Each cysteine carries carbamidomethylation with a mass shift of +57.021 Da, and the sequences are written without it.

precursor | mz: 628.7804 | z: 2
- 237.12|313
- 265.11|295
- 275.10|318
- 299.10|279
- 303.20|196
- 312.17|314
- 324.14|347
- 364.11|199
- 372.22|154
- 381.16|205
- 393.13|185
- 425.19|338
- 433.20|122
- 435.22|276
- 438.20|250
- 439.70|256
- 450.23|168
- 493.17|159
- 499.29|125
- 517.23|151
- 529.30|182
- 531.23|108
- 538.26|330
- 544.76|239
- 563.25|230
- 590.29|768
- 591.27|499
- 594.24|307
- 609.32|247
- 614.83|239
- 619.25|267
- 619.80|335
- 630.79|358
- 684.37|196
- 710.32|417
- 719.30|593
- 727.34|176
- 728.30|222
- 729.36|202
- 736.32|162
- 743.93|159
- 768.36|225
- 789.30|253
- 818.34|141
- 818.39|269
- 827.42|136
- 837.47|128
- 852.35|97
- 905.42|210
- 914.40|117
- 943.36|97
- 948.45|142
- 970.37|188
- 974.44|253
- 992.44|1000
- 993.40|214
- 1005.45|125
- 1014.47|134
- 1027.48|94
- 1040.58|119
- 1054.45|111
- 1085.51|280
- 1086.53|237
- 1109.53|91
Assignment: TYSSVEYN(+0.98)HR
Match confidence: 25%
Observed mass: 1255.546 Da
Fragment ions: {"y8": 992.44, "y5": 719.30, "b5": 538.26, "a2": 237.12, "y6": 818.39, "y8-H2O": 974.44, "y7": 905.42}

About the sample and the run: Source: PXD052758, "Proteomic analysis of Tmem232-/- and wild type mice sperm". The material is from Mus musculus. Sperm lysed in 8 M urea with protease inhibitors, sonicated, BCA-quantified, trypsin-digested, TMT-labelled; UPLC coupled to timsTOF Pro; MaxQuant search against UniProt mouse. Recorded for this sample: material: sperm from caudal epididymis; time: 8 weeks old; multiplexed genotypes: Tmem232 knockout and wild type. The proteins were cleaved with trypsin. Acquisition was done on timsTOF Pro. The software merged each recognised isotope cluster into one peak at charge 1.